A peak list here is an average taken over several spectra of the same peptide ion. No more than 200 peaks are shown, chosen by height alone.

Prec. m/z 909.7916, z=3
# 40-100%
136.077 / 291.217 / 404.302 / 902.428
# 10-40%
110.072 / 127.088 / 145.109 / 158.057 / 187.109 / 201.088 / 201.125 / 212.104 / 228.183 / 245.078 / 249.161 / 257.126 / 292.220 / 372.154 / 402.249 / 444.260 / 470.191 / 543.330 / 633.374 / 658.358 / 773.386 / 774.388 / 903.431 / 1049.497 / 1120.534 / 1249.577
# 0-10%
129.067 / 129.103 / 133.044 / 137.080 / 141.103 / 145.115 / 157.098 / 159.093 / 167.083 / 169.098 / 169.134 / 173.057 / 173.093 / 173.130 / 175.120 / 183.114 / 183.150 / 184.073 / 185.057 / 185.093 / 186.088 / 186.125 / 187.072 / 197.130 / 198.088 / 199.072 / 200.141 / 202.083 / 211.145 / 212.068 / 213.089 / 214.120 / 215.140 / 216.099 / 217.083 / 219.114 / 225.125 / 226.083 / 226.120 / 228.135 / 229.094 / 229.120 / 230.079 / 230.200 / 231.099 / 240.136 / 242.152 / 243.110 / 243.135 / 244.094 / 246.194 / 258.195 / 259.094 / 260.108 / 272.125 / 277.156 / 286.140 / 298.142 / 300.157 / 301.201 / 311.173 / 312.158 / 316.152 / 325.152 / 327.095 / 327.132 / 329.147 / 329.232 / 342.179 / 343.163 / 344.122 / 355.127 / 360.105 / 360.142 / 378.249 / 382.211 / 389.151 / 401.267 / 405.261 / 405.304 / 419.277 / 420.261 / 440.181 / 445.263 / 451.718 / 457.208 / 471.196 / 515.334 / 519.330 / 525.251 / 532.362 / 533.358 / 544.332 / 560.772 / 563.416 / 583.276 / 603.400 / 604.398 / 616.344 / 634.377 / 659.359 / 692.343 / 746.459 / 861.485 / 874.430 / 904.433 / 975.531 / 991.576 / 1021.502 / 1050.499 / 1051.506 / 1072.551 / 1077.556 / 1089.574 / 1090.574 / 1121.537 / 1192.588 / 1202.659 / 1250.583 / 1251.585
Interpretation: [iTRAQ4plex]-LADVDDEFAEIYLNNDINDIK[iTRAQ4plex]
Est. probability: 99%
Mods: an iTRAQ 4-plex tag on the N-terminus and an iTRAQ 4-plex tag on K21
Molecular formula: C115[13C]6H187N27[15N]2O42
Theoretical neutral mass: 2726.3530 Da
Explained intensity: 61%
Bonds covered: 19 of 20
Marked peaks: 291.217 y1, 902.428 b7, 404.302 y2, 136.077 immonium Y, 773.386 b6, 444.260 b3, 903.431 b7 M+1, 145.109 tag ion, 658.358 b5, 1049.497 b8, 1249.577 b10, 633.374 y4, 543.330 b4, 201.088 int(AE), 774.388 b6 M+1, 245.078 int(DE), 1120.534 b9, 201.125 int(DI-CO), 292.220 y1 M+1, 249.161 int(IY-CO), 746.459 y5, 229.120 int(DI), 229.094 int(NN), 405.304 y2 M+1, 1250.583 b10 M+1, 519.330 y3, 344.122 int(NND), 228.135 int(LN), 1050.499 b8 M+1, 230.079 int(ND), 1089.574 y8, 343.163 int(NDI), 904.433 b7 M+2, 277.156 int(IY), 286.140 int(ADV), 215.140 int(EI-CO), 200.141 int(LN-CO), 243.135 int(EI), 217.083 int(DE-CO), 202.083 int(ND-CO), 445.263 b3 M+1, 975.531 y7, 1121.537 b9 M+1, 457.208 int(LNND), 861.485 y6, 1251.585 b10 M+2, 659.359 b5 M+1, 258.195 b1, 1072.551 y8-NH3, 1021.502 a8, 515.334 a4, 342.179 int(LNN), 173.093 int(AE-CO), 874.430 a7, 137.080 immonium Y M+1, 219.114 int(FA), 329.232 b2, 544.332 b4 M+1, 187.072 int(AD), 1051.506 b8 M+2, 1202.659 y9, 1090.574 y8 M+1, 616.344 y4-NH3, 225.125 int(EI-H2O), 360.105 int(DDE), 230.200 a1, 634.377 y4 M+1

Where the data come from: Material from Plasmodium falciparum was analysed. Fragmentation was done with HCD.